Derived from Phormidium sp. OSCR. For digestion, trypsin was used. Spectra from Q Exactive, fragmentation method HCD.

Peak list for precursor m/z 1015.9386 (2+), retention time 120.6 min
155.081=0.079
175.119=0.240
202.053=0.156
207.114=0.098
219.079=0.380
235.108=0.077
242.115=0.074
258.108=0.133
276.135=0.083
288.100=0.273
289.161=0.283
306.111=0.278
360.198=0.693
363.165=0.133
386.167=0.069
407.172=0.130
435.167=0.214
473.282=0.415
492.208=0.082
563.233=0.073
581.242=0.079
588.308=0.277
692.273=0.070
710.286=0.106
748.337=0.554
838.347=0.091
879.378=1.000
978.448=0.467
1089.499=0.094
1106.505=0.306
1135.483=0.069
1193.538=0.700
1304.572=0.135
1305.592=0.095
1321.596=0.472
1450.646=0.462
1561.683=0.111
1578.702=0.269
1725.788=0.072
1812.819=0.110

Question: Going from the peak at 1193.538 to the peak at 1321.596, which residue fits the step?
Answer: The spacing comes out at 128.058. That corresponds to glutamine (Q), residue mass 128.059.

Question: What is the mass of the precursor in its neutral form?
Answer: The expression (m/z − 1.00728) × 2 evaluates to 2029.863 Da.

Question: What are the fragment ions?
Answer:
155.081 b2-CH4SO
175.119 y1
207.114 internal SF-CO
219.079 b2
235.108 internal SF
242.115 b3-CH4SO
258.108 internal QE
276.135 internal FQ
288.100 b3-H2O
289.161 y2
306.111 b3
360.198 y3
363.165 internal SFQ
386.167 internal QEQ
435.167 b4-H2O
473.282 y4
492.208 internal SFQE
563.233 b5-H2O
581.242 b5
588.308 y5
692.273 b6-H2O
710.286 b6
748.337 y6
838.347 b7
879.378 y7
978.448 y8
1106.505 y9
1193.538 y10
1304.572 y11-NH3
1321.596 y11
1450.646 y12
1561.683 y13-NH3
1578.702 y13

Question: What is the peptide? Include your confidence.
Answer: AM(+15.99)SFQEQSQVMC(+57.02)DLANR - confident

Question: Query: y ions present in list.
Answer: y1, y2, y3, y4, y5, y6, y7, y8, y9, y10, y11, y12 and y13.